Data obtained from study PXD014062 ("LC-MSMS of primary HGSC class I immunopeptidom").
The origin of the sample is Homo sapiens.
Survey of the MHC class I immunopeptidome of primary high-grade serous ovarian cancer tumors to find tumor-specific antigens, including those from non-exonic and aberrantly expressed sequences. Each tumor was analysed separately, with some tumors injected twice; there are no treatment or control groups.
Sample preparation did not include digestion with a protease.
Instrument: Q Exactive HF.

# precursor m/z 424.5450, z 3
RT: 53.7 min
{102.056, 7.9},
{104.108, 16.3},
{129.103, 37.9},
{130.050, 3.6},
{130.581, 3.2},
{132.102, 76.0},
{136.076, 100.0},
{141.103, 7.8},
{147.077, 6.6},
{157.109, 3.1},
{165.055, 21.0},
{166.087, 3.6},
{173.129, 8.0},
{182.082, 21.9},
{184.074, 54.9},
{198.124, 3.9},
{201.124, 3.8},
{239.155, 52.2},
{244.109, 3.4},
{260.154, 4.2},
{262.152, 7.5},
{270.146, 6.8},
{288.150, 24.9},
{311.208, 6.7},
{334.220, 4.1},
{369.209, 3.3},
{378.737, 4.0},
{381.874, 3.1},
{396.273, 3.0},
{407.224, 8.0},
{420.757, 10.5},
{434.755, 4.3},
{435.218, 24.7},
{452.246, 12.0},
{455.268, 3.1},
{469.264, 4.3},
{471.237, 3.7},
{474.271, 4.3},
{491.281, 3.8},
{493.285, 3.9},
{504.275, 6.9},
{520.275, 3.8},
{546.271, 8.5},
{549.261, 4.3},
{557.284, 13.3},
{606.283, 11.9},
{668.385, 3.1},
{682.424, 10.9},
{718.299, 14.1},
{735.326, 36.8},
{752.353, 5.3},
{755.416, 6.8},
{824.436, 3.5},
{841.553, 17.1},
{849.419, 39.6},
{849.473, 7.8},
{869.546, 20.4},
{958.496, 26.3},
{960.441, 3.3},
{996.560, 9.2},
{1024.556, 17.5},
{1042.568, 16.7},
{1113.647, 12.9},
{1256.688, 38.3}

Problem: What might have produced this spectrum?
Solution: RMFNGEKINY
Match confidence: secure, 99%

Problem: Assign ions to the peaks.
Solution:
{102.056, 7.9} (imm(E)),
{104.108, 16.3} (unassigned),
{129.103, 37.9} (unassigned),
{130.050, 3.6} (unassigned),
{130.581, 3.2} (unassigned),
{132.102, 76.0} (unassigned),
{136.076, 100.0} (imm(Y)),
{141.103, 7.8} (unassigned),
{147.077, 6.6} (unassigned),
{157.109, 3.1} (unassigned),
{165.055, 21.0} (unassigned),
{166.087, 3.6} (unassigned),
{173.129, 8.0} (unassigned),
{182.082, 21.9} (y1),
{184.074, 54.9} (unassigned),
{198.124, 3.9} (unassigned),
{201.124, 3.8} (unassigned),
{239.155, 52.2} (unassigned),
{244.109, 3.4} (unassigned),
{260.154, 4.2} (a2),
{262.152, 7.5} (unassigned),
{270.146, 6.8} (unassigned),
{288.150, 24.9} (b2),
{311.208, 6.7} (unassigned),
{334.220, 4.1} (unassigned),
{369.209, 3.3} (unassigned),
{378.737, 4.0} (unassigned),
{381.874, 3.1} (unassigned),
{396.273, 3.0} (unassigned),
{407.224, 8.0} (a3),
{420.757, 10.5} (unassigned),
{434.755, 4.3} (unassigned),
{435.218, 24.7} (b3),
{452.246, 12.0} (unassigned),
{455.268, 3.1} (unassigned),
{469.264, 4.3} (unassigned),
{471.237, 3.7} (unassigned),
{474.271, 4.3} (unassigned),
{491.281, 3.8} (unassigned),
{493.285, 3.9} (unassigned),
{504.275, 6.9} (unassigned),
{520.275, 3.8} (y4-17),
{546.271, 8.5} (unassigned),
{549.261, 4.3} (b4),
{557.284, 13.3} (unassigned),
{606.283, 11.9} (b5),
{668.385, 3.1} (unassigned),
{682.424, 10.9} (unassigned),
{718.299, 14.1} (b6-17),
{735.326, 36.8} (b6),
{752.353, 5.3} (unassigned),
{755.416, 6.8} (unassigned),
{824.436, 3.5} (unassigned),
{841.553, 17.1} (unassigned),
{849.419, 39.6} (unassigned),
{849.473, 7.8} (unassigned),
{869.546, 20.4} (unassigned),
{958.496, 26.3} (b8-18),
{960.441, 3.3} (unassigned),
{996.560, 9.2} (unassigned),
{1024.556, 17.5} (unassigned),
{1042.568, 16.7} (unassigned),
{1113.647, 12.9} (unassigned),
{1256.688, 38.3} (unassigned)

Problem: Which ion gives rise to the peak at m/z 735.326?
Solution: What appears at m/z 735.326 is b6, namely the first 6 residues (RMFNGE), charge 1+.

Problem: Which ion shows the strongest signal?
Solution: Ion imm(Y) is the peak at m/z 136.076: the immonium ion of tyrosine.